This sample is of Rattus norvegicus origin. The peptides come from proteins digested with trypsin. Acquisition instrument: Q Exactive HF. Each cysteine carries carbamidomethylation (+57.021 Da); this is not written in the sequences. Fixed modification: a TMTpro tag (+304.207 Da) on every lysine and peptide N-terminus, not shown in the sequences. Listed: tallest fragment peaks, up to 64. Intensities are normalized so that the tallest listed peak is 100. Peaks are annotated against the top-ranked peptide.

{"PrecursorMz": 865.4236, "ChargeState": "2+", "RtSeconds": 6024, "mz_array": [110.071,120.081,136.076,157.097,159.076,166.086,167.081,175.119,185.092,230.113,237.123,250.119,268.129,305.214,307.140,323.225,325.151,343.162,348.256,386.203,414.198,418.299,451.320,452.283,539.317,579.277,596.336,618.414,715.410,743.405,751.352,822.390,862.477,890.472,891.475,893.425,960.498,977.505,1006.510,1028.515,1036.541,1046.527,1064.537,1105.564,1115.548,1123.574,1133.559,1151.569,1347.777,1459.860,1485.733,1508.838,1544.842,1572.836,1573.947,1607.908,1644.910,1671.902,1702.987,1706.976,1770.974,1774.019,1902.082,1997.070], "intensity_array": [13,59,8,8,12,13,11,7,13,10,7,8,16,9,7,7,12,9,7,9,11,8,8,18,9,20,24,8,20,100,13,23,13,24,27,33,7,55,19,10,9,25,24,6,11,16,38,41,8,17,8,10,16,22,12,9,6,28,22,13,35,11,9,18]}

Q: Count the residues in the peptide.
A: Its length is 14 residues.

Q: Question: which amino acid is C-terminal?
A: That is phenylalanine (F).

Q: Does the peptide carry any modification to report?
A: None to report.

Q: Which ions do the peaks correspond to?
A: 743.405 -> b4, 120.081 -> F immonium, 977.505 -> b6, 1151.569 -> b8, 1133.559 -> b8-H2O, 1046.527 -> b7-H2O, 1064.537 -> b7, 596.336 -> b3, 890.472 -> b5, 715.410 -> a4, 579.277 -> y6, 452.283 -> b1, 1123.574 -> a8, 862.477 -> a5, 166.086 -> y1, 185.092 -> int SP, 159.076 -> int TG, 414.198 -> int PSTGA, 167.081 -> int SP-H2O, 230.113 -> int TGA, 305.214 -> whole tag, 539.317 -> b2, 343.162 -> int PSTG, 1036.541 -> a7, 157.097 -> int SP-CO, 237.123 -> y2

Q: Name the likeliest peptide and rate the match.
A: FSGFFSSSPSTGAF
How sure: 99%

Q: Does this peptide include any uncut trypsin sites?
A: The peptide contains none.

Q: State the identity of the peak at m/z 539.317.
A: m/z 539.317 is b2: the first 2 residues (FS), charge 1+.

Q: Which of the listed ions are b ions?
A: b1, b2, b3, b4, b5, b6, b7 and b8.

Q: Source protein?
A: Pleckstrin homology domain-containing family G member 5 (Plekhg5, Q6RFZ7), residues 286 to 299.